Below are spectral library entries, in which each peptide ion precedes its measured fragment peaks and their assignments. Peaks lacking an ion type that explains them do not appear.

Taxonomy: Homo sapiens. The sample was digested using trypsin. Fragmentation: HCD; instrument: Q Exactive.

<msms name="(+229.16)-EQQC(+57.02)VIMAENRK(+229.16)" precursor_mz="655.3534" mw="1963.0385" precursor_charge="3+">
<mass_to_charge>133.043 230.170 315.200 323.713 331.218 359.213 376.276 459.276 487.271 545.815 587.335 615.331 629.392 646.420 739.395 747.365 758.431 775.360 794.910 803.421 829.471 846.433 846.506 874.427 960.512 977.533 987.512 1073.600 1090.624 1118.559 1189.695 1318.633 1349.719 1432.679</mass_to_charge>
<i>11 100 4 39 17 34 38 8 28 6 4 27 12 11 9 10 12 45 13 18 22 11 13 52 28 21 28 4 28 5 10 10 12 4</i>
<assignment>"imm C(cam)" "whole tag" "y3-17^2+" "y3^2+" "a1" "b1" "y1" "a2" "b2" "y7^2+" "a3" "b3" "y3-17" "y3" "y10^2+" "a4" "y4-17" "b4" "y11-17^2+" "y11^2+" "y5-17" "a5" "y5" "b5" "y6-17" "y6" "b6" "y7-17" "y7" "b7" "y8" "b9" "y9" "b10"</assignment>
</msms>
Conf.: very strong, 99%